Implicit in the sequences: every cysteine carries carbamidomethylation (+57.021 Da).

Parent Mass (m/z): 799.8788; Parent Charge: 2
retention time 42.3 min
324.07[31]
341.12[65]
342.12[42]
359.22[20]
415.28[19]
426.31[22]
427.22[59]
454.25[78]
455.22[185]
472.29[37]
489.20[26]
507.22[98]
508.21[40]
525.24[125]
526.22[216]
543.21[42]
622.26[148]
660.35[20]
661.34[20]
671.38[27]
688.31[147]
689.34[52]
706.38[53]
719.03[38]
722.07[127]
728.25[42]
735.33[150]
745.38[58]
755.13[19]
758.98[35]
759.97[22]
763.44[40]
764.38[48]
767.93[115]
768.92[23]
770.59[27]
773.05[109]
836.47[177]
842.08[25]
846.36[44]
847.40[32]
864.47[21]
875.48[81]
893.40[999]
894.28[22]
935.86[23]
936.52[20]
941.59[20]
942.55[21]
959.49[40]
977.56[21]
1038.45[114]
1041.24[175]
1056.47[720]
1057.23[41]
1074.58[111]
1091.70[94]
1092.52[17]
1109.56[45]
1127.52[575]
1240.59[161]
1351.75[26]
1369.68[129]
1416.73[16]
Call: QTEIAYGTLDS(fo)GSTK 0.40; or QTEIAYGTLDSGS(fo)TK 0.35; or QTEIAYGTLDSGST(fo)K 0.10
Same sequence; the site is what is uncertain.
Observed mass: 1597.743 Da
Fragment ions (top candidate): 341.12 b3-H2O, 359.22 b3, 454.25 b4-H2O, 455.22 b4-NH3, 472.29 b4, 489.20 y5-H2O, 507.22 y5, 508.21 y5 M+1, 525.24 b5-H2O, 526.22 b5-NH3, 543.21 b5, 622.26 y6, 688.31 b6-H2O, 706.38 b6, 735.33 y7, 745.38 b7-H2O, 763.44 b7, 836.47 y8, 846.36 b8-H2O, 864.47 b8, 875.48 y9-H2O, 893.40 y9, 894.28 y9 M+1, 959.49 b9-H2O, 977.56 b9, 1038.45 y10-H2O, 1056.47 y10, 1074.58 b10-H2O, 1092.52 b10, 1109.56 y11-H2O, 1127.52 y11, 1240.59 y12, 1369.68 y13

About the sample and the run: Organisms in this study: Mus musculus and Rattus norvegicus. The study asks how secreted Noelin (olfactomedin) proteins organize an extracellular network that anchors AMPA-type glutamate receptors. Solubilized brain membrane fractions from wild-type and Noelin knockout mice were affinity-purified with antibodies against Noelin-1, a His tag or the AMPA receptor subunits GluA1-4, and the co-purified proteins were identified by mass spectrometry. Recorded for this sample: method: Orbitrap Elite, nanoLC-MS/MS, CID top-10, positive; genotype: Noelin-1/2/3 triple knockout; treatment: affinity purification with anti-GluA1-4 antibody mix. Digest: trypsin. The data were collected using CID fragmentation. The fragment scans are low resolution (about ±0.5 m/z).